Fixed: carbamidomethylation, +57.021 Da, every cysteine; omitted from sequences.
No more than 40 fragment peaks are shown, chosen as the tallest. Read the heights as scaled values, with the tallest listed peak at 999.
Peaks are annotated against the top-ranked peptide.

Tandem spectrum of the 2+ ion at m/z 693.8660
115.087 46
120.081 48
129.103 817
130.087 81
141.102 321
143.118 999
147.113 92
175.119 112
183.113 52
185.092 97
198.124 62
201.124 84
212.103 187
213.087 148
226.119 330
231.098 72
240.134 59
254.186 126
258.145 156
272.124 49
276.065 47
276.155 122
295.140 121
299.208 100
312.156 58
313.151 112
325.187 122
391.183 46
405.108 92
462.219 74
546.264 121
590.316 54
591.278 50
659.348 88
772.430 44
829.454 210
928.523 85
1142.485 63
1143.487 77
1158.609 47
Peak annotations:
y(1) +R: 175.12
y(5): 546.26
y(6) +L: 659.35
y(7) +L: 772.43
y(8) +G: 829.45
y(9) +V: 928.52
y(11) +TE: 1158.61
b(3)-H2O: 312.16
a(2): 201.12
Assignment: EVTEVGLLGAQDR
Reliability: 0.90
Not ruled out: -
Formula: C58H99N17O22
Monoisotopic mass: 1385.7151 Da
Bond coverage: 7 of 12
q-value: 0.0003
Species: Mus musculus
Order not fixed by the main ion series: E1-V2, T3-E4, G9-D12

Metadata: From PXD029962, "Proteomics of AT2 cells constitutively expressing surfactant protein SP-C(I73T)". Taxon: Mus musculus. Sample conditions: strain: C57BL/6J; material: isolated lung alveolar type 2 cells; genotype: Sftpc I73T knock-in (I73T/CreERT). Digestion was done with trypsin. Acquisition details: instrument Q Exactive HF, fragmentation HCD.